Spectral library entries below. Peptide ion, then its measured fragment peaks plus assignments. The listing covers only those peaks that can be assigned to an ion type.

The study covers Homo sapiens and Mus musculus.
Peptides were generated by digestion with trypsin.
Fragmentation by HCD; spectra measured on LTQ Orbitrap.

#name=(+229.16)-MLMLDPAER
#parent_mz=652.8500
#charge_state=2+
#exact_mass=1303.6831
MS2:
• 141.102 2.6 "int. PA-CO"
• 158.092 3.5 "y1-NH3"
• 169.097 5.4 "int. PA"
• 175.119 26.9 "y1"
• 230.170 36.2 "intact tag"
• 287.135 3.8 "y2-NH3"
• 298.139 4.9 "int. PAE"
• 333.216 7.8 "a1"
• 358.172 3.2 "y3-NH3"
• 361.211 16.4 "b1"
• 446.300 3.2 "a2"
• 454.240 2.9 "y4-H2O"
• 455.224 10.8 "y4-NH3"
• 472.251 100.0 "y4"
• 474.295 17.1 "b2"
• 605.334 18.7 "b3"
• 718.418 7.7 "b4"
• 833.445 43.0 "b5"
• 944.483 2.7 "y8"
$$$$
Reliability: firm

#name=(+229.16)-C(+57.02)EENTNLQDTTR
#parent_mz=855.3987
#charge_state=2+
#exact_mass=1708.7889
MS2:
• 158.092 24.6 "y1-NH3"
• 175.118 82.2 "y1"
• 216.097 19.2 "int. NT"
• 230.170 77.4 "intact tag"
• 259.140 19.0 "y2-NH3"
• 276.166 17.6 "y2"
• 362.206 37.2 "a1"
• 377.214 100.0 "y3"
• 390.200 40.5 "b1"
• 491.248 20.3 "a2"
• 492.240 11.4 "y4"
• 519.243 38.5 "b2"
• 620.292 21.1 "y5"
• 648.285 43.0 "b3"
• 733.382 11.4 "y6"
• 734.333 10.6 "a4"
• 762.327 46.9 "b4"
• 830.397 11.0 "y7-NH3"
• 835.380 14.6 "a5"
• 845.364 11.5 "b5-H2O"
• 847.424 11.0 "y7"
• 863.375 27.8 "b5"
• 949.423 12.5 "a6"
• 959.408 10.9 "b6-H2O"
• 977.417 65.0 "b6"
• 1045.487 10.5 "y9-NH3"
• 1062.512 25.6 "y9"
• 1090.501 14.3 "b7"
• 1191.556 14.6 "y10"
• 1320.599 14.0 "y11"
• 1333.584 10.4 "b9"
$$$$
Reliability: firm

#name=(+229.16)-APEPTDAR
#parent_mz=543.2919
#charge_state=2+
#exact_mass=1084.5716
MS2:
• 158.092 8.7 "y1-NH3"
• 171.113 1.7 "int. PT-CO"
• 175.119 20.8 "y1"
• 181.097 1.8 "int. PT-H2O"
• 199.107 5.6 "int. PT"
• 227.102 7.3 "int. PE"
• 229.129 8.8 "y2-NH3"
• 230.170 42.1 "intact tag"
• 246.156 100.0 "y2"
• 273.212 22.6 "a1"
• 296.124 5.3 "int. PTD-H2O"
• 301.207 29.5 "b1"
• 314.135 13.5 "int. PTD"
• 344.156 2.6 "y3-NH3"
• 361.183 1.8 "y3"
• 385.172 3.6 "int. PTDA"
• 398.260 2.1 "b2"
• 499.308 9.1 "a3"
• 527.303 27.4 "b3"
• 540.230 4.1 "int. PEPTD"
• 559.283 21.2 "y5"
• 725.402 2.1 "b5"
• 768.352 2.2 "y7-NH3"
• 785.378 18.5 "y7"
• 840.429 19.3 "b6"
$$$$
Reliability: firm